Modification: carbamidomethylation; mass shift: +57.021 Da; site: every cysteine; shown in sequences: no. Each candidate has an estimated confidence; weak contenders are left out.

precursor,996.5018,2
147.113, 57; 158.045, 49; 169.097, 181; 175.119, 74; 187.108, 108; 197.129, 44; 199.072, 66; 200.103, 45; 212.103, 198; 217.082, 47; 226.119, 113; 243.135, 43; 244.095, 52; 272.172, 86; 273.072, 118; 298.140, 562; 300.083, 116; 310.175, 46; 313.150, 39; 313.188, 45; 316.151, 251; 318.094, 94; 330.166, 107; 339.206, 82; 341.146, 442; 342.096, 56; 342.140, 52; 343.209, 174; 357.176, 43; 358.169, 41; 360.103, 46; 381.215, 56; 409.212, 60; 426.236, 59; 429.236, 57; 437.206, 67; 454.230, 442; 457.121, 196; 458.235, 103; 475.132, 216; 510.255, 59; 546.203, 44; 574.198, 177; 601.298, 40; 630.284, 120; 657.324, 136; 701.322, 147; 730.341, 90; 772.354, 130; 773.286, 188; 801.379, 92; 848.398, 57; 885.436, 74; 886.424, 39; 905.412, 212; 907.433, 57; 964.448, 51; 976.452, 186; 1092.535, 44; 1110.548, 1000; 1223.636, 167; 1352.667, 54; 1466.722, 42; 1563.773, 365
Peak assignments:
147.113: y1
310.175: y2
381.215: y3
510.255: y4
657.324: y5
772.354: y6
885.436: y7
1110.548: y9
1223.636: y10
1352.667: y11
1466.722: y12
1563.773: y13
187.108: b2
316.151: b3
429.236: b4
1092.535: y9-H2O
169.097: b2-H2O
298.140: b3-H2O
199.072: internal-SE-H2O
212.103: internal-PN
217.082: internal-SE
226.119: internal-PQ
243.135: internal-EL
244.095: internal-NE
330.166: internal-SEL
339.206: internal-LPQ
341.146: internal-PNE
357.176: internal-NEL
454.230: internal-ELPN
601.298: internal-PQIDF
730.341: internal-PQIDFE
Assignment: VSELPNELPQIDFEAYK
Match confidence: almost certain
Modified residues: none
Theoretical neutral mass: 1990.9888 Da
Mass error: +0.1 ppm
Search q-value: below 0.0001
Organism: Dreissena polymorpha
Observed mass: 1990.989 Da
Order not shown by the fragments: V1-S2, P9-Q10

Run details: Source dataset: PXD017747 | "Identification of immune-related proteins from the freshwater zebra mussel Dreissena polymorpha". Derived from Dreissena polymorpha. The peptides come from proteins digested with trypsin. Note that the instrument was Q Exactive HF.